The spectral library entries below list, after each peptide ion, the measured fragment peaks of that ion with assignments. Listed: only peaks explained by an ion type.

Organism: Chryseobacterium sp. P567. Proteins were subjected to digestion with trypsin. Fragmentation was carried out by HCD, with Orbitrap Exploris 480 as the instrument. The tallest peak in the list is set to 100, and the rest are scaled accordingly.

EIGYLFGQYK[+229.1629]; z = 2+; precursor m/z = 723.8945
(120.081 56) <immonium F>
(136.076 100) <immonium Y>
(193.097 25) <int(GY-28)>
(215.139 38) <a2>
(221.092 15) <int(GY)>
(225.123 21) <b2-18>
(230.170 54) <tag ion>
(243.134 17) <b2>
(282.145 11) <b3-18>
(300.155 21) <b3>
(334.176 18) <int(IGY)>
(376.276 55) <y1>
(435.224 13) <a4>
(445.208 15) <b4-18>
(463.219 9) <b4>
(539.339 50) <y2>
(650.369 11) <y3-17>
(667.397 18) <y3>
(707.391 8) <y4-17>
(871.486 85) <y5>
(984.571 34) <y6>
(1204.657 12) <y8>
Est. probability: 99%

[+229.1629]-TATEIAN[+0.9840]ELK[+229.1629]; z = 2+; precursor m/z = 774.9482
(230.170 94) <tag ion>
(331.219 7) <b1>
(376.276 100) <y1>
(402.254 10) <b2>
(489.360 30) <y2>
(503.302 7) <b3>
(618.403 28) <y3>
(632.345 17) <b4>
(733.428 15) <y4>
(745.427 11) <b5>
(804.462 12) <y5>
(816.465 12) <b6>
(917.552 6) <y6>
(931.494 17) <b7>
(1060.534 7) <b8>
(1218.671 6) <y9>
Est. probability: 99%